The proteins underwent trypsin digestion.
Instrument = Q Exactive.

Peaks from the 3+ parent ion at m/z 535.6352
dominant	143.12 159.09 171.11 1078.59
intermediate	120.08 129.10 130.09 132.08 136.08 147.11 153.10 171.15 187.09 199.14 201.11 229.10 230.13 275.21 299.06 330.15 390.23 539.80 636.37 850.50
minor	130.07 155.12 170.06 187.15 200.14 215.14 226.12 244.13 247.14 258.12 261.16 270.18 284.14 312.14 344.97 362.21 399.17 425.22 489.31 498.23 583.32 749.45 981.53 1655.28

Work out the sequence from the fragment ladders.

The precursor is at m/z 535.6352, its charge is 3+, and its neutral mass is 1603.884 Da.

y series read C-terminus first; origin at water plus a proton (19.018):
y1 147.11: +128.09 = K
y2 275.21: +128.10 = K
y3 390.23: +115.02 = D
y4 489.31: +99.08 = V
y5 636.37: +147.06 = F
y6 749.45: +113.08 = L/I
y7 850.50: +101.05 = T
y8 981.53: +131.03 = M
y9 1078.59: +97.06 = P
Interval from the last y ion to the full peptide (MH+): 526.30 = an open gap

The b ions, taken from the N-terminus, build up from a proton (1.007):
b2 171.11: +170.10 = a gap that fits A + V, or G + L/I (order open)
b3 270.18: +99.07 = V

Joining the ladders at b 270.18 and y 1078.59: 257.13 = a gap that fits A + W, or E + K (order open)

The steps fix {170.10}V{257.13}PMTLFVDKK, where a mass stands for residues that they leave open. I and L are not distinguished.

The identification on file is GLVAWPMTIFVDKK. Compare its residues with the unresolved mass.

170.10 Da is GL, whose residues add up to 170.106.
257.13 Da is AW, whose residues add up to 257.116.
The peptide's calculated mass is 1603.880 Da.

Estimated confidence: secure, 99%
Identified fragments:
m/z 147.11: y1
m/z 275.21: y2
m/z 390.23: y3
m/z 489.31: y4
m/z 636.37: y5
m/z 749.45: y6
m/z 850.50: y7
m/z 981.53: y8
m/z 1078.59: y9
m/z 539.80: y9++
m/z 171.11: b2
m/z 270.18: b3
m/z 129.10: y1-H2O
m/z 130.09: y1-NH3
m/z 153.10: b2-H2O
m/z 143.12: a2
m/z 187.15: internal-TI-CO
m/z 201.11: internal-PM-CO
m/z 215.14: internal-TI
m/z 229.10: internal-PM
m/z 230.13: internal-AW-CO
m/z 244.13: internal-DK
m/z 247.14: internal-FV
m/z 258.12: internal-AW
m/z 261.16: internal-IF
m/z 312.14: internal-PMT-H2O
m/z 330.15: internal-PMT
m/z 120.08: Imm-F
m/z 159.09: Imm-W